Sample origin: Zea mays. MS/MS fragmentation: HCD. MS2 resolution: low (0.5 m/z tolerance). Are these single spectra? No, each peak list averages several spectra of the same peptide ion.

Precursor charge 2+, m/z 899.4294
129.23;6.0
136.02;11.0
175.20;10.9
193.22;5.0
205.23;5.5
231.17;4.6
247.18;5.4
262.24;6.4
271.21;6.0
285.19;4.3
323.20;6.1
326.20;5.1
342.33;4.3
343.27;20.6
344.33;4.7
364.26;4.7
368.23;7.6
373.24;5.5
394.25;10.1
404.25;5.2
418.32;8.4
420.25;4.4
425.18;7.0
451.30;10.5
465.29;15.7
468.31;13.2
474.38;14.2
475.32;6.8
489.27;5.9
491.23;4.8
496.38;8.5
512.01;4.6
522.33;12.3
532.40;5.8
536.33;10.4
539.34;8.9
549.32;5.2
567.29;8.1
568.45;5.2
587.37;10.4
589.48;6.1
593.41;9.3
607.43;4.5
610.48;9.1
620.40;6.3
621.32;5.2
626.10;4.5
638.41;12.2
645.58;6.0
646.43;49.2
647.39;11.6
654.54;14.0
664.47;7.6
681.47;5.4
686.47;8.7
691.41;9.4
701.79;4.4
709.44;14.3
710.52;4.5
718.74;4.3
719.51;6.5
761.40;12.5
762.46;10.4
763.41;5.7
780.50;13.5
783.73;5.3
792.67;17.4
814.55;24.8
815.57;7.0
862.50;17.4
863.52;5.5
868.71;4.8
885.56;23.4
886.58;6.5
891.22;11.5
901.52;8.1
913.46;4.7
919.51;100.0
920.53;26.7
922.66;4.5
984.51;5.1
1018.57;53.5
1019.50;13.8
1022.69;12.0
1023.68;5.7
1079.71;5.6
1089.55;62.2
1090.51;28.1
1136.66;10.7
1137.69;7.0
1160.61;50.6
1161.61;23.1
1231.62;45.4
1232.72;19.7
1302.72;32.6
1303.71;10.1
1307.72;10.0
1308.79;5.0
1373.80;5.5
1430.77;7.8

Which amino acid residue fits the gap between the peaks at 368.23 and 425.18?
The peaks are 56.95 apart, matching glycine (G) with residue mass 57.02.

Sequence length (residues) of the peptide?
The peptide is 21 residues long.

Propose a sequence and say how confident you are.
GYFGAAAAAVGTDGGGGGVSR
Assignment confidence: near certain

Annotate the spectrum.
  175.20 y1
  262.24 y2
  418.32 y4
  475.32 y5
  532.40 y6
  589.48 y7
  646.43 y8
  761.40 y9
  862.50 y10
  919.51 y11
  1018.57 y12
  1089.55 y13
  1160.61 y14
  1231.62 y15
  1302.72 y16
  1373.80 y17
  1430.77 y18
  368.23 b3
  425.18 b4
  496.38 b5
  567.29 b6
  638.41 b7
  709.44 b8
  780.50 b9
  343.27 y3-H2O
  901.52 y11-H2O
  451.30 y11-H2O++
  536.33 y13-H2O++
  549.32 b6-H2O
  620.40 b7-H2O
  691.41 b8-H2O
  193.22 a2
  468.31 a5
  539.34 a6
  681.47 a8
  136.02 imm Y
  647.39 y8 iso1
  710.52 b8 iso1
  863.52 y10 iso1
  920.53 y11 iso1
  1019.50 y12 iso1
  1090.51 y13 iso1
  1161.61 y14 iso1
  1232.72 y15 iso1
  1303.71 y16 iso1

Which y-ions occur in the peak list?
y1, y2, y4, y5, y6, y7, y8, y9, y10, y11, y12, y13, y14, y15, y16, y17 and y18.

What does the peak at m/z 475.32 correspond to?
The peak at m/z 475.32 comes from y5, that is, the last 5 residues (GGVSR), charge 1+.

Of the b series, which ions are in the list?
b3, b4, b5, b6, b7, b8 and b9.

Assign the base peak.
At m/z 919.51: y11, corresponding to the last 11 residues (GTDGGGGGVSR), charge 1+.